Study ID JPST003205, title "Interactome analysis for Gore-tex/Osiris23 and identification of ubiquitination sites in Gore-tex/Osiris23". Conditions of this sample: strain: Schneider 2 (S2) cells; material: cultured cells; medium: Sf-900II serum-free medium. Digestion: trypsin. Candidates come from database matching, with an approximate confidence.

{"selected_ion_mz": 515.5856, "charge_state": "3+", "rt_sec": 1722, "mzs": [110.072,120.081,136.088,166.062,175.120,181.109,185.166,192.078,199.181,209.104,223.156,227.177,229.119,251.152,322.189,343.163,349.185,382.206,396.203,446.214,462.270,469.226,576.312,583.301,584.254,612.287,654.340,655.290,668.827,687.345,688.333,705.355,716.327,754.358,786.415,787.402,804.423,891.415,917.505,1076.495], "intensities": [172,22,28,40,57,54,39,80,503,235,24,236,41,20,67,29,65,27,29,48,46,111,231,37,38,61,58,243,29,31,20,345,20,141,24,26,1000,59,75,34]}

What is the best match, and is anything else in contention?
AHIFGQHVADYMR, 99%

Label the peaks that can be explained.
y1: 175.12
y3: 469.23
y4: 584.25
y5: 655.29
y6: 754.36
y7: 891.42
y7^2: 446.21
y9: 1076.50
y10^2: 612.29
y11^2: 668.83
b2: 209.10
b3: 322.19
b6: 654.34
b7^2: 396.20
a2: 181.11
immonium H: 110.07
immonium F: 120.08

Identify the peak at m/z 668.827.
m/z 668.827 is identified as y11^2, representing the last 11 residues (IFGQHVADYMR), charge 2+.

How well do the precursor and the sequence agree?
The error is -0.3 ppm, given a calculated m/z of 515.5857.

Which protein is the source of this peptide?
Large ribosomal subunit protein uL18 (RpL5, Q9W5R8), residues 197 to 209.

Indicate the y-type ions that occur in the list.
y1, y3, y4, y5, y6, y7, y9, y10 and y11.